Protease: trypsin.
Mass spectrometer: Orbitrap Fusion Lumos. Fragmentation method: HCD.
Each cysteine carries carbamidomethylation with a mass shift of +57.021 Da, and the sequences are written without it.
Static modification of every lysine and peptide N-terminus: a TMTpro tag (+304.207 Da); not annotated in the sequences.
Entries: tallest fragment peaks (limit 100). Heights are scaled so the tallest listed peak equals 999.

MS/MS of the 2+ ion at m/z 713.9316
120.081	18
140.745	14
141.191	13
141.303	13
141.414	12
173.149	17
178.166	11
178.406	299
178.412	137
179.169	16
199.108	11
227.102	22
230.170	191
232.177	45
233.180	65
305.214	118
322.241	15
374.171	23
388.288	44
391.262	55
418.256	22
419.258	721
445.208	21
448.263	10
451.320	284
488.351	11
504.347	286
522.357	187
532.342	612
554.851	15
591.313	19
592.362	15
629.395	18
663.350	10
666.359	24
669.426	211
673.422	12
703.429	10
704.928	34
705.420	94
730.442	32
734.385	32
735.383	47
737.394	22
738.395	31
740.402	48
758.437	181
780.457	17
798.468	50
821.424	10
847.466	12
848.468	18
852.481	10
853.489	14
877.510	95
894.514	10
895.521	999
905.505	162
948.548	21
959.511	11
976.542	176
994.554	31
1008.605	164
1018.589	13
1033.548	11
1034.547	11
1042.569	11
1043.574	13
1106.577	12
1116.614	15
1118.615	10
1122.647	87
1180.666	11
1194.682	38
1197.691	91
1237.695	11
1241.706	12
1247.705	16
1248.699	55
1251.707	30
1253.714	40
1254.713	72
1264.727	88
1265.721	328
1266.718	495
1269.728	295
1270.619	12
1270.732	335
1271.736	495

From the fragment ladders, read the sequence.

The precursor has m/z 713.9316 and charge 2+, which gives a neutral mass of 1425.849 Da.

The y series is read from the C-terminus and starts from water plus a proton (19.018):
y1 451.320: +432.302 = K(+304.21)
y2 522.357: +71.037 = A
y3 669.426: +147.069 = F
y4 798.468: +129.042 = E
y5 895.521: +97.053 = P
y6 1008.605: +113.084 = L/I
Delta (MH+ - last y): 418.25 = N with the terminal +304.21

b ladder as read from the N-terminus, with a proton (1.007) as the base:
b1 419.258: +418.251 = N with the terminal +304.21
b2 532.342: +113.084 = L/I
b3 629.395: +97.053 = P
b4 758.437: +129.042 = E
b5 905.505: +147.068 = F
b6 976.542: +71.037 = A
Subtracting water and the last b ion from MH+: 432.30 = K(+304.21)

Calculated mass 1425.848 Da; matched peptide NLPEFAK. The steps do not tell L from I, so the letters chosen there are not shown by the ladders.

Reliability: firm, 99%
Assignments:
* 895.521 = y5
* 419.258 = b1
* 532.342 = b2
* 504.347 = a2
* 451.320 = y1
* 669.426 = y3
* 522.357 = y2
* 758.437 = b4
* 976.542 = b6
* 1008.605 = y6
* 905.505 = b5
* 305.214 = cleaved tag
* 877.510 = y5-H2O
* 705.420 = prec-NH3^2+
* 391.262 = a1
* 798.468 = y4
* 704.928 = prec-H2O^2+
* 730.442 = a4
* 374.171 = PEF internal
* 227.102 = PE internal
* 948.548 = a6
* 445.208 = PEFA internal
* 629.395 = b3
* 120.081 = Imm-F
* 780.457 = y4-H2O
* 959.511 = b6-NH3
* 199.108 = PE-CO internal
* 448.263 = y5^2+